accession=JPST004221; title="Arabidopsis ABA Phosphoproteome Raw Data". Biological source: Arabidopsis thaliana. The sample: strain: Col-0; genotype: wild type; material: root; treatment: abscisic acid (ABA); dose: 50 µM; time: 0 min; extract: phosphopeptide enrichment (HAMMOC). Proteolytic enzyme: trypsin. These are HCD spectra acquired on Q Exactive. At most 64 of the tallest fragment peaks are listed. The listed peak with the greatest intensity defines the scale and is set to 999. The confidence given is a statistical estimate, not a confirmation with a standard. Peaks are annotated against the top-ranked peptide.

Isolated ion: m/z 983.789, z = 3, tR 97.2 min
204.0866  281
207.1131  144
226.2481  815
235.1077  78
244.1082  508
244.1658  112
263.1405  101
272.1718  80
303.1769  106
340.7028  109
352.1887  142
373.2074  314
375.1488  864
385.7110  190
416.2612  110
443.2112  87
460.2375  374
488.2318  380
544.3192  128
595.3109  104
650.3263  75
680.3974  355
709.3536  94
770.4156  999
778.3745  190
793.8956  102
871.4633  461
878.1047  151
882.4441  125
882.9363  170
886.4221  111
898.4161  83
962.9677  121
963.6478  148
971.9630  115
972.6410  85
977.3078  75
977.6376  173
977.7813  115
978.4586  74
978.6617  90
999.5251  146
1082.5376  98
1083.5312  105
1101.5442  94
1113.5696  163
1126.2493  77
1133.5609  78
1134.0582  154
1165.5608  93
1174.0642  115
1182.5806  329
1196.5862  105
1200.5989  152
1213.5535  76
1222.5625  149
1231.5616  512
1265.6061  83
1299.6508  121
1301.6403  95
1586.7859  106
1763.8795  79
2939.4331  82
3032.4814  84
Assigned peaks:
ion	m/z
y2	303.1769
y3	416.2612
y4	544.3192
y6	770.4156
y6(2+)	385.7110
y7	871.4633
y8	999.5251
y9	1113.5696
y10	1200.5989
y11	1301.6403
y14	1586.7859
y14(2+)	793.8956
y22(2+)	1231.5616
b2	244.1082
b3	375.1488
b4	488.2318
b8	898.4161
b10	1082.5376
b11	1196.5862
y10-H2O	1182.5806
y21-H3PO4(2+)	1134.0582
y22-H2O(2+)	1222.5625
b12-H3PO4	1265.6061
a4	460.2375
precursor-H2O(3+)	977.7813
int(PPSEAI)	595.3109
Proposed peptides: {"WGMIPPSEAINS[Phospho]PSTTSNQTPEQLQR": "95%"}
PTMs: phosphorylation on S12; Chemical formula: C122H194N35O46PS; Monoisotopic mass: 2948.3376 Da; Explained intensity: 55%; Precursor neutral mass: 2948.345 Da; Order taken from the database: W1-G2, P5-E8, A9-I10, P13-T15, P21-E22, Q25-R26